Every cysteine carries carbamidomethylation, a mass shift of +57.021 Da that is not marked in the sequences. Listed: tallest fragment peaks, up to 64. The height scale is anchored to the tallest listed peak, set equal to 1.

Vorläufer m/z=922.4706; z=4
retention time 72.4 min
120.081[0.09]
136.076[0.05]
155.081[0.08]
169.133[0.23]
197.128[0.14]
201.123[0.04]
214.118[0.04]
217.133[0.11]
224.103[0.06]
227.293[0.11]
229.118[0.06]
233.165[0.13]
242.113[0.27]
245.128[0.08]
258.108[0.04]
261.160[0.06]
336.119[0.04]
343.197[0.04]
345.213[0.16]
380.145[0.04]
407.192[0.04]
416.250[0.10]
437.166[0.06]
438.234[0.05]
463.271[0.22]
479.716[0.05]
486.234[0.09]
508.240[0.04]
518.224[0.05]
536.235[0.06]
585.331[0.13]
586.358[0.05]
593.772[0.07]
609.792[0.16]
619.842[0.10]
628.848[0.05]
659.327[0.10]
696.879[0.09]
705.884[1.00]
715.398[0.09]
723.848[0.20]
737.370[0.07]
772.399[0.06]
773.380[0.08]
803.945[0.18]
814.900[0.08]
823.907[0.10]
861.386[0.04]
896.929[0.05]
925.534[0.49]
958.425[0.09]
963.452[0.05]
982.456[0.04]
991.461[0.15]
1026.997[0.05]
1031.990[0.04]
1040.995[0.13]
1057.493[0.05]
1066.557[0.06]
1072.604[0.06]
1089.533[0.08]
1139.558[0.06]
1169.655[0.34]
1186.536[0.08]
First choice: FLPREEGPYEVEVTYDGVPVPGSPFPLEAVAPTK
Posterior probability: 0.99
Alternatives: none found
Formula: C172H256N38O52
Calculated monoisotopic mass: 3685.8556 Da
Share of listed intensity explained: 85%
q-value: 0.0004
Source protein: Filamin-A (FLNA, P21333)
Neutral mass: 3685.853 Da
Fragment annotation: 120.081 immonium F, 136.076 immonium Y, 155.081 int GP, 169.133 int VP-28, 197.128 int VP, 201.123 int VT, 217.133 int PF-28, 224.103 int PGS-18, 229.118 int EV, 233.165 a2, 242.113 int PGS, 245.128 int PF, 261.160 b2, 336.119 int YDG, 345.213 y3, 380.145 int TYD, 416.250 y4, 437.166 int TYDG, 438.234 int PVPGS, 463.271 y9(2+), 486.234 int PGSPF, 585.331 y11(2+), 586.358 y6, 609.792 b10(2+), 619.842 y12-18(2+), 628.848 y12(2+), 659.327 b11(2+), 696.879 y14-18(2+), 705.884 y14(2+), 715.398 y7, 723.848 b12(2+), 772.399 b6, 773.380 b13(2+), 803.945 y16(2+), 814.900 b14-18(2+), 823.907 b14(2+), 896.929 b15-17(2+), 925.534 y9, 982.456 b17-18(2+), 991.461 b17(2+), 1031.990 b18-18(2+), 1040.995 b18(2+), 1072.604 y10, 1089.533 b9, 1169.655 y11

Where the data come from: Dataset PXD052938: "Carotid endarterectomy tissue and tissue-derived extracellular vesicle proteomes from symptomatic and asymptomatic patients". Sample: Homo sapiens. For digestion, trypsin was used. Fragmentation: HCD; instrument: Orbitrap Exploris 480.